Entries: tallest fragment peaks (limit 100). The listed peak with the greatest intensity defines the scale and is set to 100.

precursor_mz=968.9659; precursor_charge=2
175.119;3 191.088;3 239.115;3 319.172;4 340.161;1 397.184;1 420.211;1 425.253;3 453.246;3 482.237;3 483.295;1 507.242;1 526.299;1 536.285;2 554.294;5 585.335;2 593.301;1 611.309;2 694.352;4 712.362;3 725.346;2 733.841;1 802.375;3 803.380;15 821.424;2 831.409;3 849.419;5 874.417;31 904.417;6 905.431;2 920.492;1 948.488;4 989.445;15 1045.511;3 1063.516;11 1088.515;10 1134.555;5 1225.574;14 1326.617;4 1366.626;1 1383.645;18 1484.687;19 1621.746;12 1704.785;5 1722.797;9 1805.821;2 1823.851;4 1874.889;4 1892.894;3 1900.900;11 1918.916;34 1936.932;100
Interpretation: LTTHTGTHVDAPSHYGSR
Estimated probability: 99%
Modified residues: none
Molecular formula: C82H125N27O28
Calculated monoisotopic mass: 1935.9187 Da
Precursor mass error: -0.8 ppm
Matched intensity: 83%
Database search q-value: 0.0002
Protein match: Kynurenine formamidase (kynB, A0ABY3YT93)
Protein positions: 64-81
Observed mass: 1935.917 Da
Order not shown by the fragments: P12-H14, G16-S17
Fragment annotation: 175.119: y1 | 239.115: TH internal | 319.172: y3 | 340.161: TTH internal | 397.184: THTG internal | 425.253: a4 | 453.246: b4 | 482.237: y4 | 526.299: a5 | 536.285: b5-H2O | 554.294: b5 | 593.301: b6-H2O | 611.309: b6 | 694.352: b7-H2O | 712.362: b7 | 733.841: y14-H2O^2 | 802.375: y15-H2O^2 | 803.380: y7 | 821.424: a8 | 831.409: b8-H2O | 849.419: b8 | 874.417: y8 | 920.492: a9 | 948.488: b9 | 989.445: y9 | 1045.511: b10-H2O | 1063.516: b10 | 1088.515: y10 | 1134.555: b11 | 1225.574: y11 | 1326.617: y12 | 1366.626: y13-NH3 | 1383.645: y13 | 1484.687: y14 | 1621.746: y15 | 1704.785: y16-H2O | 1722.797: y16 | 1805.821: y17-H2O | 1823.851: y17 | 1936.932: prec

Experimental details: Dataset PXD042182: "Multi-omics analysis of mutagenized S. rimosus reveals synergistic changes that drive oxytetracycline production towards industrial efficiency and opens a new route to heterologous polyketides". The sample is from Streptomyces rimosus subsp. rimosus. Recorded for this sample: material: cells. The digest was prepared with trypsin. Recorded on Q Exactive HF. Where isotope peaks gave a fragment's charge, it was converted to its singly charged m/z.